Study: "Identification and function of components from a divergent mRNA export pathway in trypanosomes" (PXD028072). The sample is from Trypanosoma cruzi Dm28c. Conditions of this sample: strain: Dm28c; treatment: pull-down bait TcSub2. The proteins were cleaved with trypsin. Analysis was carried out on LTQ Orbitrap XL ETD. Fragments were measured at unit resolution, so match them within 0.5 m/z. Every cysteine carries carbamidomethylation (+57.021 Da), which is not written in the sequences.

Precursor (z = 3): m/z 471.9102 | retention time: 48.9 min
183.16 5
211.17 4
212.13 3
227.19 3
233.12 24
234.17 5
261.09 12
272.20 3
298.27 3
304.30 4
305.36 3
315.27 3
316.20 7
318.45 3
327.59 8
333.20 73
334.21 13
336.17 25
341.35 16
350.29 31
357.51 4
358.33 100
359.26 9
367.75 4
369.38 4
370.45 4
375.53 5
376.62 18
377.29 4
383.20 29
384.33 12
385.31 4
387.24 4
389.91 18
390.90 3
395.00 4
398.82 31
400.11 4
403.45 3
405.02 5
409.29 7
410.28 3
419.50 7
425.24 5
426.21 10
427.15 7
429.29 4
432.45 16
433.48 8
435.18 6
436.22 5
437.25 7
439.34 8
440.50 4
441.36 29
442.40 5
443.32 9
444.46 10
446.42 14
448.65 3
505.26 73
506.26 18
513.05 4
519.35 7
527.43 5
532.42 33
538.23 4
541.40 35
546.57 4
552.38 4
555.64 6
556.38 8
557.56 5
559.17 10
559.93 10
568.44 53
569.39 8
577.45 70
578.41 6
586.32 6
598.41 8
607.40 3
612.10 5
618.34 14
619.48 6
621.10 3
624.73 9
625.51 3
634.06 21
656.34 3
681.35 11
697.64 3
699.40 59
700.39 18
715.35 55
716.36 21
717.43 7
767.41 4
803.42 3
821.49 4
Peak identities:
358.33,y6++
505.26,y4
333.20,y2
577.45,y10++
699.40,b6
715.35,y6
541.40,b10++
532.42,b10-H2O++
398.82,b7++
350.29,b6++
233.12,a2
716.36,y6 iso1
634.06,y11++
389.91,b7-H2O++
506.26,y4 iso1
700.39,b6 iso1
341.35,b6-H2O++
618.34,y5
446.42,b8-H2O++
261.09,b2
681.35,b6-H2O
444.46,y8++
598.41,b5
619.48,y5 iso1
Sequence: FLEHATPLGDWK
Probability: 0.99
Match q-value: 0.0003 | From protein: Putative dynein heavy chain (TCDM_03949, V5BME7) | Protein's organism: Trypanosoma cruzi | Neutral mass: 1412.709 Da